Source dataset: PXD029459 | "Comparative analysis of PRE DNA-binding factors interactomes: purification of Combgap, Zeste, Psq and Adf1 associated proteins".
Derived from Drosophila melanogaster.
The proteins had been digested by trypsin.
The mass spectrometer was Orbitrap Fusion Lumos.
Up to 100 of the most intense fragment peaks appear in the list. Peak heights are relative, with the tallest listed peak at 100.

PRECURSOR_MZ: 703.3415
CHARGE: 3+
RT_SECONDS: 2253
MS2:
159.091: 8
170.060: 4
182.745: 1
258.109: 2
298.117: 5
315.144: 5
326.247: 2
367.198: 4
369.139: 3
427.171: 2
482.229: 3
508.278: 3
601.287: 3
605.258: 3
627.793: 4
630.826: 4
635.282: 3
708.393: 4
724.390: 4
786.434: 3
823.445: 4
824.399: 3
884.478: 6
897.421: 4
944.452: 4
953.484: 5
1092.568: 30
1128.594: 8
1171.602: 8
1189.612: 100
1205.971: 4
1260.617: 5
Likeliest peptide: WQEQEFAPPATVNKDGYK, 90%
Mods: none | Elemental formula: C96H138N24O30 | Calculated mass: 2107.0011 Da | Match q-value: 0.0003 | From protein: Heat shock protein 22 (Hsp22, P02515) | Protein positions: 48-65 | Organism: Drosophila melanogaster
Assigned peaks:
159.091,imm(W)
258.109,int. QE
298.117,b2-17
315.144,b2
367.198,y3
482.229,y4
630.826,y12^2+
823.445,y7
824.399,y15-17^2+
1092.568,y10
1171.602,y11-18
1189.612,y11